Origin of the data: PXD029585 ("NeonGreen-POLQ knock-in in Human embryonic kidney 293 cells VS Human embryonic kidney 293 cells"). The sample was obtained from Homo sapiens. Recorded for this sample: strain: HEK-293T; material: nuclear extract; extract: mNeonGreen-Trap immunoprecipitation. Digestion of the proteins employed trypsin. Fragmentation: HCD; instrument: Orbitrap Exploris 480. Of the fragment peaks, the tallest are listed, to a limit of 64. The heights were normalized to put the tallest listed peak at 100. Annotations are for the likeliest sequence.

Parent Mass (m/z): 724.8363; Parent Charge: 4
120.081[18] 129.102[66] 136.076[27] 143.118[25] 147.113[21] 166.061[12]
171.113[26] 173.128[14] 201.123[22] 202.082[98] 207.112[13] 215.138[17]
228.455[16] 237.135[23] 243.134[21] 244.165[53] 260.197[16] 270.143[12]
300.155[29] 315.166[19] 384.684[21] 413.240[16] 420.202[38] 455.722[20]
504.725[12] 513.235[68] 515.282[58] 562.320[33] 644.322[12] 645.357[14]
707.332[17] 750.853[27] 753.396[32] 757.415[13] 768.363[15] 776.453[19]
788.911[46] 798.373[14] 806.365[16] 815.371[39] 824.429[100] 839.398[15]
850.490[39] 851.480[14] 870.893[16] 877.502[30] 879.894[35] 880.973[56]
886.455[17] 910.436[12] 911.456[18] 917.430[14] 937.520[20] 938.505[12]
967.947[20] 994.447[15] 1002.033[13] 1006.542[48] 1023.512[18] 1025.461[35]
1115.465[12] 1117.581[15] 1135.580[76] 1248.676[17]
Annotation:
120.081,F immonium
129.102,y1-H2O
147.113,y1
244.165,y2
300.155,int. ADL
384.684,b7(2+)
420.202,b8(2+)
455.722,b9(2+)
504.725,b10-NH3(2+)
513.235,b10(2+)
515.282,y5
644.322,y6
707.332,y12(2+)
750.853,y13(2+)
757.415,y7
768.363,b7
806.365,y14-H2O(2+)
815.371,y14(2+)
839.398,b8
870.893,y15-H2O(2+)
879.894,y15(2+)
886.455,y8
910.436,b9
1023.512,y9
1025.461,b10
Matches: {"KTAHNSEAADLEESFNEHELEPSSPK": "confident, 99%"}
PTMs: none; Elemental formula: C122H186N34O48; Calculated monoisotopic mass: 2895.3159 Da; Error: +0.1 ppm; Bonds covered: 15 of 25; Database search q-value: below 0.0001; Protein match: Isoform 2 of PHD finger protein 6 (PHF6, Q8IWS0-2); Residues: 133-158; Residues whose order the peaks leave open: K1-E7, F15-E17, P22-S24
Another precursor seems to contribute: SNIEETTISSQKI (2+), giving b2 202.082, y2 260.197, b3 315.166, y5 562.320, y7 776.453, y8 877.502, y9 1006.542, y10 1135.580